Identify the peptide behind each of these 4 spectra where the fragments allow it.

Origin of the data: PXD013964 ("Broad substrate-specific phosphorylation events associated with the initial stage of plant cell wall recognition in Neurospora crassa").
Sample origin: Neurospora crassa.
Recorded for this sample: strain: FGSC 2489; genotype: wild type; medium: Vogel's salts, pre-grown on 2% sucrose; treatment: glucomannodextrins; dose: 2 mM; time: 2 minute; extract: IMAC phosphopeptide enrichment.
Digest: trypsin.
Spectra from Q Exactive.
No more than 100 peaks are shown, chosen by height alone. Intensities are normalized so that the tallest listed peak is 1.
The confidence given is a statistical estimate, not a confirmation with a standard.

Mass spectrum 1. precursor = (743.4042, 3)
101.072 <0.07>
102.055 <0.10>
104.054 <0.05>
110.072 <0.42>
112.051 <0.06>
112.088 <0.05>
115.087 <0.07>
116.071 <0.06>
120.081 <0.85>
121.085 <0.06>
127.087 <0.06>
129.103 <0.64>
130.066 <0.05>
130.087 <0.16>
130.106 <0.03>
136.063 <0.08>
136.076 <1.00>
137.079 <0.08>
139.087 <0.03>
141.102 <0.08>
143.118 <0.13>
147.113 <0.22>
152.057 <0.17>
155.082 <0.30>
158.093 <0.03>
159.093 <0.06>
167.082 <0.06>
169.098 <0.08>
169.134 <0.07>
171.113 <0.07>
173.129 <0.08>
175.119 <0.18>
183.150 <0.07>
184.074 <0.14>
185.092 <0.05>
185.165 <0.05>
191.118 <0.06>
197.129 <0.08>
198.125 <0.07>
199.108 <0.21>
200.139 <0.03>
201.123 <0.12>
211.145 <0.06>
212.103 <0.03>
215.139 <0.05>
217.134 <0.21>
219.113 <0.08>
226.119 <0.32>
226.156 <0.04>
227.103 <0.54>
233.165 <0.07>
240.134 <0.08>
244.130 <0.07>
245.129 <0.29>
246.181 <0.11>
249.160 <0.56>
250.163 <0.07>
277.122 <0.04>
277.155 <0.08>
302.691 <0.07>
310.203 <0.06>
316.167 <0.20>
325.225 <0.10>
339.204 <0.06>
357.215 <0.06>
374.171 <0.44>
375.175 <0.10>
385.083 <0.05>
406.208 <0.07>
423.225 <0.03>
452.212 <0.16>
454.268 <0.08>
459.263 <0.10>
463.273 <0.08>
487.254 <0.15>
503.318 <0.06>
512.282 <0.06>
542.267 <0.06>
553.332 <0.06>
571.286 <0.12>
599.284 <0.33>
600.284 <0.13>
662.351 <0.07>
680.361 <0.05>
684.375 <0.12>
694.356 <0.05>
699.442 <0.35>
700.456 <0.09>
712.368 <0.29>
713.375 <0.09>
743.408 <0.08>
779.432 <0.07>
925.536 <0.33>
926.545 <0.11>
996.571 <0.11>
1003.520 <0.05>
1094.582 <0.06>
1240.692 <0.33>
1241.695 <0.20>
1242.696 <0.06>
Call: YLPGAPEFIPFAPEPVKEVK, probability 90%
Fragment ions: immonium E = 102.055, immonium F = 120.081, immonium F isotope = 121.085, y1-H2O = 129.103, y1-NH3 = 130.087, y1-H2O isotope = 130.106, immonium Y = 136.076, immonium Y isotope = 137.079, y1 = 147.113, int. PGA = 226.119, y2 = 246.181, a2 = 249.160, a2 isotope = 250.163, b2 = 277.155, int. PFA = 316.167, int. PVK = 325.225, int. LPGA = 339.204, y3-H2O = 357.215, int. PEF = 374.171, int. PEF isotope = 375.175, int. PEPV = 423.225, int. PGAPE = 452.212, y8-H2O^2 = 454.268, y8^2 = 463.273, int. PEFI = 487.254, y4 = 503.318, int. PVKEV = 553.332, int. PGAPEF = 599.284, int. PGAPEF isotope = 600.284, int. PEPVKE = 680.361, y6 = 699.442, parent^3 = 743.408, y8 = 925.536, y8 isotope = 926.545, y9 = 996.571, y11 = 1240.692, y11 isotope = 1241.695, y11 2nd isotope = 1242.696

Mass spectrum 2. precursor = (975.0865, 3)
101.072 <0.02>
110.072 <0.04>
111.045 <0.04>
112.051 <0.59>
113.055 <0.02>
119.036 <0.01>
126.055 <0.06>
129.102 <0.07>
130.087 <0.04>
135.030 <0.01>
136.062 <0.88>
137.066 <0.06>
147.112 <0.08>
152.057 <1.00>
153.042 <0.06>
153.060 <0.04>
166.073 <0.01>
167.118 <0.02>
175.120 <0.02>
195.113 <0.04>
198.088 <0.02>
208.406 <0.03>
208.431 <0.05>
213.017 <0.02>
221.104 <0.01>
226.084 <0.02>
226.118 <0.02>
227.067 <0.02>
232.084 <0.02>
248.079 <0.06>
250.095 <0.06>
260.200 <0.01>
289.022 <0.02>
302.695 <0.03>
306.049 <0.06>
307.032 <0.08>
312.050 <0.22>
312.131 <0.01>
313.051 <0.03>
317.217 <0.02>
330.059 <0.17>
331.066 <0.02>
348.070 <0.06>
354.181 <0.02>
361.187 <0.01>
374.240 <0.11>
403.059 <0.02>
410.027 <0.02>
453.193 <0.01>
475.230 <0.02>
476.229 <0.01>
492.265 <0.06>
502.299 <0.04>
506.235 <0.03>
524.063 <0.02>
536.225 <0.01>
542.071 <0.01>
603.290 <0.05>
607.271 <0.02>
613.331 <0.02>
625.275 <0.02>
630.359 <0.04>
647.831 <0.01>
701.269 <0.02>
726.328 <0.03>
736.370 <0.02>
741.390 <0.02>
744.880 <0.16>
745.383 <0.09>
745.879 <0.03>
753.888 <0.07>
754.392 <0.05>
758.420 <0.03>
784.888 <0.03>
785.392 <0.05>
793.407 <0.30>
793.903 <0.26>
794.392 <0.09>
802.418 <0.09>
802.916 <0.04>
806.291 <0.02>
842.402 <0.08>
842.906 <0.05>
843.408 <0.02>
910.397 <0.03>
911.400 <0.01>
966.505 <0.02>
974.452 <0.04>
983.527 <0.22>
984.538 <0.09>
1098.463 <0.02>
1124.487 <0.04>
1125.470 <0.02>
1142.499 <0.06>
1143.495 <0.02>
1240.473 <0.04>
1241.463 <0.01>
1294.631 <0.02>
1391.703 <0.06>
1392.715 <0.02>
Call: T[Phospho]MTHTATSNTNPPPS[Phospho]NQPQQQQGGIK, probability 35%; alternatively TMTHT[Phospho]ATSNTNPPPS[Phospho]NQPQQQQGGIK, probability 30%; alternatively TMT[Phospho]HTATSNTNPPPS[Phospho]NQPQQQQGGIK, probability 20%; alternatively TMTHTAT[Phospho]SNTNPPPS[Phospho]NQPQQQQGGIK, probability 10%
Positional isomers that this scan does not fully resolve.
Fragment ions (first sequence): immonium Q = 101.072, immonium H = 110.072, y1-H2O = 129.102, y1-NH3 = 130.087, y1 = 147.112, y2 = 260.200, y3 = 317.217, y4 = 374.240, b4-H3PO4 = 453.193, y9^2 = 492.265, y5 = 502.299, y6-NH3 = 613.331, b6-H3PO4 = 625.275, y6 = 630.359, y12-H3PO4^2 = 647.831, int. PPPS[Phospho]NQ = 701.269, b7-H3PO4 = 726.328, y7-NH3 = 741.390, y14-H3PO4^2 = 744.880, y14-H3PO4^2 isotope = 745.383, y14-H3PO4^2 2nd isotope = 745.879, y7 = 758.420, y15-H3PO4^2 = 793.407, y15-H3PO4^2 isotope = 793.903, b7-H2O = 806.291, y15^2 = 842.402, y15^2 isotope = 842.906, y15^2 2nd isotope = 843.408, y9-NH3 = 966.505, y9 = 983.527, y9 isotope = 984.538, b20-H3PO4^2 = 1098.463, b11-H3PO4 = 1142.499, b11-H3PO4 isotope = 1143.495, b11 = 1240.473, y12-H3PO4 = 1294.631, y13-H3PO4 = 1391.703, y13-H3PO4 isotope = 1392.715

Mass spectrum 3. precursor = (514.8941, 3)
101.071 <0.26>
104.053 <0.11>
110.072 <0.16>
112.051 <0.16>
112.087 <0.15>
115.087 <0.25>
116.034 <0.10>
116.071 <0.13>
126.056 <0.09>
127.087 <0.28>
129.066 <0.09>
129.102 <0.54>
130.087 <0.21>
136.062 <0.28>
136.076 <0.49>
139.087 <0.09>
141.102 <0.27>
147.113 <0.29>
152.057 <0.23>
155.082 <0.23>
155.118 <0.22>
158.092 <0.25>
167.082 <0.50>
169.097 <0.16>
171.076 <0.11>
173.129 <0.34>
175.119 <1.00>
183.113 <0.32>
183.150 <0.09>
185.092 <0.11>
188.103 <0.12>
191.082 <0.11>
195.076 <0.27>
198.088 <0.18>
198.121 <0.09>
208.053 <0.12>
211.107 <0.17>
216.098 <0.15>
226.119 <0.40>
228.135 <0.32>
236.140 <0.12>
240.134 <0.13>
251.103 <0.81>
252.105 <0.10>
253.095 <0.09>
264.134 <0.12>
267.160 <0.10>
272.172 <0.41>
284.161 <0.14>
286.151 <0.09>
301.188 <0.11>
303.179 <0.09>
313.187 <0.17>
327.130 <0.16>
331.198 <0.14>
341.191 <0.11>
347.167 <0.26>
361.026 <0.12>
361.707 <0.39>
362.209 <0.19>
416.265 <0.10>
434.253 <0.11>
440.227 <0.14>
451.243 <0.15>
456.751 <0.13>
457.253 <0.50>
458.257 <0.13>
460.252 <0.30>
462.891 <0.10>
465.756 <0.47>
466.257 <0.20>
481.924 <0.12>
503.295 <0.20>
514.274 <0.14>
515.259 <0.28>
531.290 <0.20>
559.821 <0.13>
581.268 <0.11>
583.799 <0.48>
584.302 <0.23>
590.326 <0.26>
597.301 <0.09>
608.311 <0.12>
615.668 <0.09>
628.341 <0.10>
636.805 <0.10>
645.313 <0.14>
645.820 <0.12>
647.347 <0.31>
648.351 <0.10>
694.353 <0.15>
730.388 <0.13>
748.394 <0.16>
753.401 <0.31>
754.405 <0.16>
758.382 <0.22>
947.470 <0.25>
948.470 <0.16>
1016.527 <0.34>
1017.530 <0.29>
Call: DYSREPS[Phospho]PALGDR, probability 80%; alternatively DYS[Phospho]REPSPALGDR, probability 10%
Positional isomers that this scan does not fully resolve.
Fragment ions (first sequence): immonium R-NH3 = 112.087, immonium Y = 136.076, y1-NH3 = 158.092, y1 = 175.119, a2 = 251.103, a2 isotope = 252.105, y3 = 347.167, y4 = 460.252, y5 = 531.290, y11-H3PO4^2 = 583.799, y11-H3PO4^2 isotope = 584.302, y6 = 628.341

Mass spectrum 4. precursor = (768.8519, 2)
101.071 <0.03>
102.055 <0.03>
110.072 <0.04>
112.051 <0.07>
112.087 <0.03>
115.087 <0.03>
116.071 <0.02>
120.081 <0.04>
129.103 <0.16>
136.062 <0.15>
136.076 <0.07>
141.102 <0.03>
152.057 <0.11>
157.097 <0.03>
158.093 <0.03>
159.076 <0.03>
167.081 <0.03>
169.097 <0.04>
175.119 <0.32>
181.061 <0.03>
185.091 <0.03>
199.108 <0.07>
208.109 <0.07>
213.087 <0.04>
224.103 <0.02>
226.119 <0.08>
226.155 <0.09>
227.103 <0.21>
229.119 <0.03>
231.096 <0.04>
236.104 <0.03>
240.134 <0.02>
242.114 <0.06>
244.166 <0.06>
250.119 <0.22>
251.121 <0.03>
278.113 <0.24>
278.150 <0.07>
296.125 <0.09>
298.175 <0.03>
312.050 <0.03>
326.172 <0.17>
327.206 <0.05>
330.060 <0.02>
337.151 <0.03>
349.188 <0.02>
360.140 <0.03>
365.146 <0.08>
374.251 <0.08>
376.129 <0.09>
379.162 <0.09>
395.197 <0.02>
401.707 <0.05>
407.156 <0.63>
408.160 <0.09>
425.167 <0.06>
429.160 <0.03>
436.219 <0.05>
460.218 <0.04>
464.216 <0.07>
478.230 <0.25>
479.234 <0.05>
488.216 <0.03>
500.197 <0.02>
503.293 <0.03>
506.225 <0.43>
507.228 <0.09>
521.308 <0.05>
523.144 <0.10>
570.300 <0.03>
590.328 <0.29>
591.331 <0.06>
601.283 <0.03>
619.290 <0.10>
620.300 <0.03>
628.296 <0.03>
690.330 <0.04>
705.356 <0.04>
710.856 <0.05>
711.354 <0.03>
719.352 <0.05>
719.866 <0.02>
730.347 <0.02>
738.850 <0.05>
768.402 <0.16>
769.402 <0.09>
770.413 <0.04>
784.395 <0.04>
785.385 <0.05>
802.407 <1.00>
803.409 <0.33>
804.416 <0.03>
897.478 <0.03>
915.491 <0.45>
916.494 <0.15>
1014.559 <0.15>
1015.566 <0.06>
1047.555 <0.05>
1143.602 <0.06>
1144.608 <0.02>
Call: [Acetyl]-SS[Phospho]PEVLPDSEAKR, probability 55%; alternatively [Acetyl]-S[Phospho]SPEVLPDSEAKR, probability 40%
Positional isomers that this scan does not fully resolve.
Fragment ions (first sequence): a1 = 102.055, immonium R-NH3 = 112.087, y1-NH3 = 158.093, y1 = 175.119, b3-H3PO4 = 296.125, int. PEV = 326.172, y3 = 374.251, y7^2 = 401.707, b4-H3PO4 = 425.167, int. PDSE = 429.160, int. PDSEA = 500.197, y4 = 503.293, b4 = 523.144, y5 = 590.328, y5 isotope = 591.331, int. PDSEAK = 628.296, y6 = 705.356, parent-H3PO4^2 = 719.866, y7-H2O = 784.395, y7-NH3 = 785.385, y7 = 802.407, y7 isotope = 803.409, y7 2nd isotope = 804.416, y8-H2O = 897.478, y8 = 915.491, y8 isotope = 916.494, y9 = 1014.559, y9 isotope = 1015.566, y10 = 1143.602, y10 isotope = 1144.608